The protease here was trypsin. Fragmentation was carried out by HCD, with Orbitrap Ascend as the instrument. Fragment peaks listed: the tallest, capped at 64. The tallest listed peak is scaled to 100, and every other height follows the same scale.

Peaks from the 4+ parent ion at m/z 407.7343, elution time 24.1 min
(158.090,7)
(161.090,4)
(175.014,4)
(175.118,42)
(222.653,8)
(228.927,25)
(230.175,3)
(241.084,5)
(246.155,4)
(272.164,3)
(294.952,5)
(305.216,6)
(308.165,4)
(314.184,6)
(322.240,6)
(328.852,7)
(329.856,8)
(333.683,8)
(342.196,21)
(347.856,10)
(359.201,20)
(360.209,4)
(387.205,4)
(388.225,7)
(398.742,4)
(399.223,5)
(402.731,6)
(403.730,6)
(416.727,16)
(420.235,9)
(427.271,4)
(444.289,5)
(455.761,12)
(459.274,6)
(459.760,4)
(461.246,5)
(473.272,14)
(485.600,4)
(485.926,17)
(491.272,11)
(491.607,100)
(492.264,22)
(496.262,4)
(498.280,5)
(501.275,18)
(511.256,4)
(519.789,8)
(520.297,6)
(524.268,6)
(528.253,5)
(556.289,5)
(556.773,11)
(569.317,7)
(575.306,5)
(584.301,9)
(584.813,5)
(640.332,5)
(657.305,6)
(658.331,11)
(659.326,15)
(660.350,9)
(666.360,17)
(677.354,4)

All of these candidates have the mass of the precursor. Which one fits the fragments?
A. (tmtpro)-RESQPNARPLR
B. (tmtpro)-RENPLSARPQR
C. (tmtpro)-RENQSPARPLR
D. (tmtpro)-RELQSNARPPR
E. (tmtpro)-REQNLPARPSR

Final answer: E, (tmtpro)-REQNLPARPSR. b and y ions matched to peaks: 2 for A, 3 for B, 4 for C, 3 for D and 8 for E.

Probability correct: 99%
Matched peaks:
y1	175.118
y6²⁺	342.196
y3	359.201
y6-NH3	666.360
b4²⁺	416.727
b5²⁺	473.272
y8²⁺	455.761
y6-NH3²⁺	333.683
y9²⁺	519.789
y1-NH3	158.090
y5-NH3	569.317
y4-NH3	498.280
y10-H2O²⁺	575.306
y7²⁺	398.742